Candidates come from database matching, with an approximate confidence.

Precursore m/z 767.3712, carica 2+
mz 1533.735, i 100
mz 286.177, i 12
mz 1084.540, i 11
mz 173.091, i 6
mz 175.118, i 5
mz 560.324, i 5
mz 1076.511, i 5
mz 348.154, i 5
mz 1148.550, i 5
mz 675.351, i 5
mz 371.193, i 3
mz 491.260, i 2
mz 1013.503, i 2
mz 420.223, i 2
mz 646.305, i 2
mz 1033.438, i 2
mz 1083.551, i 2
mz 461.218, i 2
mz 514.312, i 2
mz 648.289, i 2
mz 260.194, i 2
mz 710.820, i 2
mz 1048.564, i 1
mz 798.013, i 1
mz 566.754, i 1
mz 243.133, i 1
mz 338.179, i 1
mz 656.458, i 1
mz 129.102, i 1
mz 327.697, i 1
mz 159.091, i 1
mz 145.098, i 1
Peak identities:
* 175.12 = y1
* 243.13 = b2
* 371.19 = b3
* 560.32 = y4
* 646.31 = y10++
* 675.35 = y5
* 710.82 = y11++
* 1033.44 = y8-NH3
* 1533.74 = precursor
Top hit: LEQIEMDDTQRR
Estimated confidence: 90%
Also possible: none found
PTMs: none
Theoretical neutral mass: 1532.7253 Da
Mass error: +1.7 ppm
Explained intensity: 64%
Cleavages seen: 6 of 11
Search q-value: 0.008
Observed mass: 1532.728 Da

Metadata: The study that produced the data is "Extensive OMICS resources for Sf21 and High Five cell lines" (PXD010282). Species listed for the study: Spodoptera frugiperda and Trichoplusia ni. The sample: strain: High Five; material: cells; extract: tryptic peptides, high pH reversed-phase prefractionated; method: MaxQuant Andromeda peak list, HCD FTMS. Proteins were subjected to digestion with trypsin. Charge deconvolution was applied to those fragments whose charge was readable.